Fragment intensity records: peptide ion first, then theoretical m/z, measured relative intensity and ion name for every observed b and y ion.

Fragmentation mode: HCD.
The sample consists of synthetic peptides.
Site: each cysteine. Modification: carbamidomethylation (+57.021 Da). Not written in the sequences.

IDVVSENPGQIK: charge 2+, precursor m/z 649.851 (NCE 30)
147.11	4	y1
229.12	42	b2
260.20	4	y2
328.19	47	b3
388.26	2	y3
427.26	4	b4
436.73	1	y8(2+)
445.28	3	y4
486.26	2	y9(2+)
514.29	1	b5
542.33	39	y5
656.37	19	y6
757.37	1	b7
785.42	15	y7
854.43	3	b8
872.45	100	y8
971.52	51	y9
1070.58	14	y10
1185.61	13	y11

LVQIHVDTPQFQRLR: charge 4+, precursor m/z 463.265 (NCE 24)
175.12	2	y1
213.16	17	b2
296.18	1	b5(2+)
315.52	1	y7(3+)
341.22	3	b3
466.25	24	y11(3+)
472.77	4	y7(2+)
503.95	17	y12(3+)
523.30	20	y8(2+)
546.63	60	y13(3+)
579.66	100	y14(3+)
580.81	18	y9(2+)
591.36	1	b5
630.35	22	y10(2+)
698.88	28	y11(2+)
755.42	10	y12(2+)

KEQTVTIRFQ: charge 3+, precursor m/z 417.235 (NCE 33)
147.08	15	y1
193.61	1	b3(2+)
258.14	8	b2
282.17	1	y4(2+)
294.14	7	y2
332.69	2	y5(2+)
344.19	2	b6(2+)
382.23	1	y6(2+)
386.20	7	b3
450.25	24	y3
478.78	2	b8(2+)
487.25	30	b4
563.33	31	y4
586.32	5	b5
664.38	100	y5
687.37	1	b6
763.45	2	y6